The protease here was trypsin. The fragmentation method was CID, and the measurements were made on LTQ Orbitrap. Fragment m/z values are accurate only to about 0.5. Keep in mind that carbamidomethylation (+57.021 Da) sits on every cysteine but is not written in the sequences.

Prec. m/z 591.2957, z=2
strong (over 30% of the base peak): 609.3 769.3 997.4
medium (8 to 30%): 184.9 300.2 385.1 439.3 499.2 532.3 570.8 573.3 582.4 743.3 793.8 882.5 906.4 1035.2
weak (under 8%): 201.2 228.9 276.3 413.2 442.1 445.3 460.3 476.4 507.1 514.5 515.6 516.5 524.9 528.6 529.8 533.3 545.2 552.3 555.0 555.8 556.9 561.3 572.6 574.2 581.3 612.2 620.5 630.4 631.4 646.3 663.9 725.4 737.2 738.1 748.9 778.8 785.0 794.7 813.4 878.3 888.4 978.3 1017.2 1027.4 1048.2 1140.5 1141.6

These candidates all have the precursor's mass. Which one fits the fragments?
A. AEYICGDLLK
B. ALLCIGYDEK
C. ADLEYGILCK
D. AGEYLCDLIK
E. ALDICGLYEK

E.

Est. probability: 99%
Fragment annotation:
439.3	y3
552.3	y4
609.3	y5
769.3	y6
882.5	y7
997.4	y8
499.2	y8²⁺
555.8	y9²⁺
184.9	b2
300.2	b3
413.2	b4
573.3	b5
743.3	b7
906.4	b8
612.2	b6-H2O
725.4	b7-H2O
888.4	b8-H2O
545.2	a5
385.1	y6²⁺ or a4
582.4	prec-H2O²⁺
574.2	b5 13C